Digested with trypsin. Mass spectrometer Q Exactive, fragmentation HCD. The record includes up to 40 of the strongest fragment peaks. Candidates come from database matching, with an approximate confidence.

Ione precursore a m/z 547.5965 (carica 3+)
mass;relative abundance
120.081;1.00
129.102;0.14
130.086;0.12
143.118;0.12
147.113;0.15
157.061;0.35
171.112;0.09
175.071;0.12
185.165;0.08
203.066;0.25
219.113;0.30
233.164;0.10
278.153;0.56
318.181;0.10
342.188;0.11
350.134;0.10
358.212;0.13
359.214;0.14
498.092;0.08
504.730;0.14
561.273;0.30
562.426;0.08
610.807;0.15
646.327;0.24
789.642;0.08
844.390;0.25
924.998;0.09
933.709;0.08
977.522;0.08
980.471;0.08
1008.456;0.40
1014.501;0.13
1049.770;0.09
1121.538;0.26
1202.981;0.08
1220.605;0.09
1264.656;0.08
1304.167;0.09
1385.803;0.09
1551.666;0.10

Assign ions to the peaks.
120.081 Imm-F | 129.102 y1-H2O | 130.086 y1-NH3 | 143.118 AV-CO internal | 147.113 y1 | 171.112 AV internal | 175.071 a2 | 203.066 b2 | 219.113 FA internal | 278.153 y2 | 318.181 FAV internal | 350.134 b3 | 504.730 y8++ | 561.273 y9++ | 610.807 y10++ | 646.327 y11++ | 1008.456 y8 | 1121.538 y9 | 1220.605 y10

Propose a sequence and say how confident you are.
SDFAVLGTWRDDMK (confidence 99%)